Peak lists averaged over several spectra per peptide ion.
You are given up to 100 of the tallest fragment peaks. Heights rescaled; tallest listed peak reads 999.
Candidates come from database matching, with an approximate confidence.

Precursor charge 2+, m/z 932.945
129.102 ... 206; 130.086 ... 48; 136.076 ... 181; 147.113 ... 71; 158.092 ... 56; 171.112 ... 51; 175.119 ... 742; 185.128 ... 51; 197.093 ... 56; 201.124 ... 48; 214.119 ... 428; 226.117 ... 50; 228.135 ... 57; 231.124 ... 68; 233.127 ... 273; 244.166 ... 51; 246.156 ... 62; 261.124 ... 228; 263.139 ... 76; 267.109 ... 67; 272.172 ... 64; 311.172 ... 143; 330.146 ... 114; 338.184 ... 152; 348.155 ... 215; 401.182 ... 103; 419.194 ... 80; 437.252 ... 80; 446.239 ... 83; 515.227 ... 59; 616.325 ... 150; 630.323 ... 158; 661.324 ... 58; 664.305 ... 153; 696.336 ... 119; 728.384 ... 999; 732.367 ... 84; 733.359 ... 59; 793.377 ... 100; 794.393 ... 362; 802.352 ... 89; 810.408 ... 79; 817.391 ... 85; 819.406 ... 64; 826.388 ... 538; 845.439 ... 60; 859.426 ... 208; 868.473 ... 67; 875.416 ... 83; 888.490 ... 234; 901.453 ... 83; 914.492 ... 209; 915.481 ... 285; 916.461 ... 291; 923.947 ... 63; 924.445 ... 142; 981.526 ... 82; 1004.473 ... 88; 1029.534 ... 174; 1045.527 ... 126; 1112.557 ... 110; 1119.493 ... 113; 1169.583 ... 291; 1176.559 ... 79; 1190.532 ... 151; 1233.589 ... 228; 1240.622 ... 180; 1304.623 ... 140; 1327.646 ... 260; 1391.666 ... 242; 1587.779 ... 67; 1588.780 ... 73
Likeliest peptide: VNPYSAGM[+15.9949]GLMPGHVYR
Conf.: 50%
Other contenders: VNPYSAGMGLM[+15.9949]PGHVYR - 45%
Taxon: Escherichia coli
Matched peaks, assuming the first: 136.076 [imm. Y] | 158.092 [y1-NH3] | 171.112 [int(GL)] | 175.119 [y1] | 197.093 [b2-NH3] | 214.119 [b2] | 233.127 [int(PY-CO)] | 261.124 [int(PY)] | 263.139 [int(VY)] | 311.172 [b3] | 330.146 [int(PYS-H2O)] | 338.184 [y2] | 348.155 [int(PYS)] | 419.194 [int(PYSA)] | 437.252 [y3] | 696.336 [y13++] | 728.384 [y6] | 794.393 [y15-CH4SO++] | 817.391 [y15-H2O++] | 826.388 [y15++] | 859.426 [y7] | 923.947 [precursor-H2O++] | 924.445 [precursor-NH3++] | 1029.534 [y9] | 1112.557 [y10-CH4SO] | 1119.493 [b11-H2O] | 1169.583 [y11-CH4SO] | 1176.559 [y10] | 1233.589 [y11] | 1240.622 [y12-CH4SO] | 1304.623 [y12] | 1327.646 [y13-CH4SO] | 1391.666 [y13] | 1587.779 [y15-CH4SO] | 1588.780 [y15-CH4SO M+1]

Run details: The sample comes from Escherichia coli. Fragmentation | HCD.